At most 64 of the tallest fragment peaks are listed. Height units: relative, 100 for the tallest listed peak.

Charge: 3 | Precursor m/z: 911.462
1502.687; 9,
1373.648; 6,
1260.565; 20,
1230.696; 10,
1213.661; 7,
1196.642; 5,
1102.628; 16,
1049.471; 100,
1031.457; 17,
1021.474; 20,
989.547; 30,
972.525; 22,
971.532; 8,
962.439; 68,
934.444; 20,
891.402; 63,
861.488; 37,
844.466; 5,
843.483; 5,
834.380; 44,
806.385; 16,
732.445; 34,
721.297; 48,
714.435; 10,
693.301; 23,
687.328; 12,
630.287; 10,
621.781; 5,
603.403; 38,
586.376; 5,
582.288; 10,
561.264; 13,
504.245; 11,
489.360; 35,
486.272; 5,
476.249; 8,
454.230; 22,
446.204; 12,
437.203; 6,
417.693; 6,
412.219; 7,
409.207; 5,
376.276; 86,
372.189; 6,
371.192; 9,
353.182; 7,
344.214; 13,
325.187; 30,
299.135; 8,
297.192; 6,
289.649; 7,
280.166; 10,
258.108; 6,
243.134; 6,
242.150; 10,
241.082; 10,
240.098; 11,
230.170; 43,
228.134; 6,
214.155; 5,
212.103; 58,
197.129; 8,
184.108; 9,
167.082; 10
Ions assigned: PN-CO internal (184.108), PN internal (212.103), QL-CO internal (214.155), NL internal (228.134), intact tag (230.170), EQ-H2O internal (240.098), QL internal (242.150), LE internal (243.134), EQ internal (258.108), SPN internal (299.135), PNL internal (325.187), b1 (344.214), LEQ-H2O internal (353.182), LEQ internal (371.192), y1 (376.276), SPNL internal (412.219), PNLE internal (454.230), a2 (476.249), y6-H2O++ (486.272), y2 (489.360), b2 (504.245), b3 (561.264), PNLEQ internal (582.288), y3-NH3 (586.376), y3 (603.403), a4 (693.301), y4-H2O (714.435), b4 (721.297), y4 (732.445), a5 (806.385), b5 (834.380), y5-H2O (843.483), y5-NH3 (844.466), y5 (861.488), b6 (891.402), a7 (934.444), b7 (962.439), y6-H2O (971.532), y6-NH3 (972.525), y6 (989.547), a8 (1021.474), b8-H2O (1031.457), b8 (1049.471), y7 (1102.628), y8-NH3 (1213.661), y8 (1230.696), b10 (1260.565), b11 (1373.648), b12 (1502.687)
Ranked matches: {"(+229.16)-NC(+57.02)GC(+57.02)LGASPNLEQLQEENLK(+229.16)": "confident"}
PTMs: a TMT 6/10/11-plex tag on the N-terminus, carbamidomethylation on C2, carbamidomethylation on C4 and a TMT 6/10/11-plex tag on K20
Calculated mass: 2731.3675 Da
Backbone bonds with an ion: 18 of 19
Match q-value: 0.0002
Protein's organism: Homo sapiens
Neutral mass: 2731.364 Da

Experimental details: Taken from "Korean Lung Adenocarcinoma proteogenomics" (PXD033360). Sample from Homo sapiens. Sample conditions: material: lung tissue; clinical group: never-smoker lung adenocarcinoma without EGFR or ALK alteration; extract: tryptic peptides, high-pH reversed-phase fraction, global proteome; fraction: 3. Peptides were generated by digestion with trypsin. MS/MS on Q Exactive, fragmentation by HCD.